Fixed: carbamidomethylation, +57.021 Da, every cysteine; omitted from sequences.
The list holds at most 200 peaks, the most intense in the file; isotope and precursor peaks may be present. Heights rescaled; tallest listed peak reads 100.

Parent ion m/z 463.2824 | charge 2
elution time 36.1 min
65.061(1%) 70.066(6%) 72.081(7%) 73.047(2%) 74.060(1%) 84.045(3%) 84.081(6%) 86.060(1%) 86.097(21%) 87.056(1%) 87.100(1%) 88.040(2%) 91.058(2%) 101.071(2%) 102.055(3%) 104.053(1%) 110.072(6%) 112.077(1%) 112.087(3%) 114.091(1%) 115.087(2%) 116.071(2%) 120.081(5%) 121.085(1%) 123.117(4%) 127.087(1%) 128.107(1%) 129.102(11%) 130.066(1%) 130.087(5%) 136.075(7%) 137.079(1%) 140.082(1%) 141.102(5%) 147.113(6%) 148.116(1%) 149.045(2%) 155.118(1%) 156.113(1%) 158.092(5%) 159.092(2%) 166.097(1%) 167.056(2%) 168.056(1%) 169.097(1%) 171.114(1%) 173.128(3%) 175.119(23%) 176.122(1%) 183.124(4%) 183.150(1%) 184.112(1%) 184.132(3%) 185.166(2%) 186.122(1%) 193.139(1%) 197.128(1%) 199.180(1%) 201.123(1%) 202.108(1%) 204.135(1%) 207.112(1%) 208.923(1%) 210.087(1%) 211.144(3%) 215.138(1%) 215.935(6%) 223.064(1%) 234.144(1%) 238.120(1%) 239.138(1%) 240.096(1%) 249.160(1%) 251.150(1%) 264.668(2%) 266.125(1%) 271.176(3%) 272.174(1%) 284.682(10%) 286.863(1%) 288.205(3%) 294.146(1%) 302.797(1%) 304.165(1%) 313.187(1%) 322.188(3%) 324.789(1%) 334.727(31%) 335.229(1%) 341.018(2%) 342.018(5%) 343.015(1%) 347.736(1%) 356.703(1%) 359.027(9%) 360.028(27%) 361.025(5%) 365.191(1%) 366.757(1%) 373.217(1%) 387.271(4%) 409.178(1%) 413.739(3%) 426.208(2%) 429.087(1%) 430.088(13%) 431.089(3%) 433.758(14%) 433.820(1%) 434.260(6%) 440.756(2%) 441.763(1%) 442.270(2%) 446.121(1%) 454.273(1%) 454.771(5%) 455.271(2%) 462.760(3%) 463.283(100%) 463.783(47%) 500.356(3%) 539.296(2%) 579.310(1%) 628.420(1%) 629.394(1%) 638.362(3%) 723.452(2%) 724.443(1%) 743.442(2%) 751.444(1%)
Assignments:
175.12	y(1) +R
288.21	y(2) +I
387.27	y(3) +V
500.36	y(4) +L
629.39	y(5) +E
743.44	y(6) +N
183.12	b(1) +[Delta:H(2)C(2)]-R
426.21	b(3) +NE
539.30	b(4) +L
638.36	b(5) +V
751.44	b(6) +I
158.09	y(1)-NH3
271.18	y(2)-NH3
409.18	b(3)-NH3
723.45	a(6)
454.27	p-H2O++
454.77	p-NH3++
463.28	p++
72.08	immonium V
84.05	immonium E-H2O
86.10	immonium L/I
87.06	immonium N
102.06	immonium E
112.09	immonium R-NH3
87.10	immonium L/I iso1
176.12	y(1) iso1
455.27	p-NH3++ iso1
463.78	p++ iso1
Putative IDs:
* [Delta:H(2)C(2)]-RNELVIR, 80%
* other, 20%

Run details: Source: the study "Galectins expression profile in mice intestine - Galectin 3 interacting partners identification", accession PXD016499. The biological source of the sample is Mus musculus. Sample details: strain: C57BL/6; material: jejunum enterocytes. Digestion protease: trypsin. Fragmentation mode: HCD.